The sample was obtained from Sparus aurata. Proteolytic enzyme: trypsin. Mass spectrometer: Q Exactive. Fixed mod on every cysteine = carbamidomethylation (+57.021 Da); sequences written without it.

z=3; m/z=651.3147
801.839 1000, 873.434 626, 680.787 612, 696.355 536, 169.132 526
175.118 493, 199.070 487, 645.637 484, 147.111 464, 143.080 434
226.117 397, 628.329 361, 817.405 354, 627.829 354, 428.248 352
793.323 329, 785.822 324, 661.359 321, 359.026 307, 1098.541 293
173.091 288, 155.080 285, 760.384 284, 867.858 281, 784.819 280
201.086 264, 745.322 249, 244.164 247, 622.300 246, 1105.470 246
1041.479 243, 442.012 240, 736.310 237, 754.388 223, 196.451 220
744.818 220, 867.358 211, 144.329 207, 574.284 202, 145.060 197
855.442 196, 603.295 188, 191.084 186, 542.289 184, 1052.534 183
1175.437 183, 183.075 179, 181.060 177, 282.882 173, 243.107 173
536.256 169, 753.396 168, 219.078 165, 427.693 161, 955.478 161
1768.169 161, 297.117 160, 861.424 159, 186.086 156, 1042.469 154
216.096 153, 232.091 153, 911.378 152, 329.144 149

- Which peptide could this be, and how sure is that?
  #1 SGSSNQHRPQPDGASSALR - 99%

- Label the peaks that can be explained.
  b2	145.060
y1	175.118
int(GAS)	216.096
b3	232.091
b8++	427.693
y16+++	574.284
y17+++	603.295
y18+++	622.300
y12++	627.829
y12++ isotope	628.329
p-NH3+++	645.637
y7	661.359
y13++	696.355
b15-NH3++	745.322
y14++	760.384
y15++	817.405
y9	873.434
y11	1098.541